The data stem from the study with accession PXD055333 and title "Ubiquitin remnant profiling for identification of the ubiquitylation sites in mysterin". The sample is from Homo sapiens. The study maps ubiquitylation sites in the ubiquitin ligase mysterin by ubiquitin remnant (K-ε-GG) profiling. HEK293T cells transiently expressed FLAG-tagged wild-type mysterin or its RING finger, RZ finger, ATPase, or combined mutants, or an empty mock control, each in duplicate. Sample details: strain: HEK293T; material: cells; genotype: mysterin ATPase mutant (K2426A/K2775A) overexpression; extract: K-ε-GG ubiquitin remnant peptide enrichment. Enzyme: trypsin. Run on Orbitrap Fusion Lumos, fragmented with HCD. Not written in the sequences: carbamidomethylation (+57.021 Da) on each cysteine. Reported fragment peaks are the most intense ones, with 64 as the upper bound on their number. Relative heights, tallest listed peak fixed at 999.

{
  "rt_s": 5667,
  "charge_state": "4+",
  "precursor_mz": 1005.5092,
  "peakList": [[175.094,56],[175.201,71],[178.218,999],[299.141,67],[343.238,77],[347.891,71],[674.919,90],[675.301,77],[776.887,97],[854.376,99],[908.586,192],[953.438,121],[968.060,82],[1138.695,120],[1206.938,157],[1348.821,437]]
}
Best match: YYPTAEEVYGPEVETIVQEEDTQPLTEPIIK(+114.04)PVK
Reliability: 0.60
Annotation: y11 = 1348.821; y7 = 908.586; b8 = 953.438; y9 = 1138.695; b7 = 854.376; y11(2+) = 674.919; y3 = 343.238; a2 = 299.141